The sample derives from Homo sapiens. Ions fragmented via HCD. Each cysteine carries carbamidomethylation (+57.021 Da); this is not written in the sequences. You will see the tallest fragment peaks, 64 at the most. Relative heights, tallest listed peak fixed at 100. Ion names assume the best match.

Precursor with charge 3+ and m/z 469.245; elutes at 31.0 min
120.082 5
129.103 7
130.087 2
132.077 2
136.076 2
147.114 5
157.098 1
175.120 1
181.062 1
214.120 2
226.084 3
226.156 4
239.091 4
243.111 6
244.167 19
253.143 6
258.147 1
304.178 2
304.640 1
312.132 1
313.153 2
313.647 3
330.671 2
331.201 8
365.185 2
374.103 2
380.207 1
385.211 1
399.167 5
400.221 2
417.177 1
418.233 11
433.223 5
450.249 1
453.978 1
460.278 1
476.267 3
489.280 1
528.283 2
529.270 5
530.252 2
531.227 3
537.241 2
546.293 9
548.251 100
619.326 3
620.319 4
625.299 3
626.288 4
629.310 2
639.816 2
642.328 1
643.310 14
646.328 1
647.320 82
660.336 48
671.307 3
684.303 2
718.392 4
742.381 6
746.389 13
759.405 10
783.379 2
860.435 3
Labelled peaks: y1 +K (147.114), y2 +P (244.167), y3 +S (331.201), y4 +S (418.233), y5 +Q (546.293), y6 +N (660.336), y6^2+ (330.671), y7 +V (759.405), y7^2+ (380.207), b2 +RF (304.178), b3 +E (433.223), b4 +D (548.251), b5 +V (647.320), b6 +V (746.389), b7 +N (860.435), y1-18 (129.103), y1-17 (130.087), y2-18 (226.156), y3-18^2+ (157.098), y4-18 (400.221), y5-18 (528.283), y5-17 (529.270), y6-18 (642.328), y6-17 (643.310), y7-17 (742.381), b4-17 (531.227), b5-18 (629.310), b6-17^2+ (365.185), a5 (619.326), a6 (718.392), int VN (214.120), int NQ (243.111), int NQSS (417.177), imm(F) (120.082)
Top candidate: RFEDVVNQSSPK (99%)
Monoisotopic mass: 1404.6997 Da; Intensity explained: 85%; Bonds covered: 10 of 11; Measured neutral mass: 1404.713 Da; Order taken from the database: R1-F2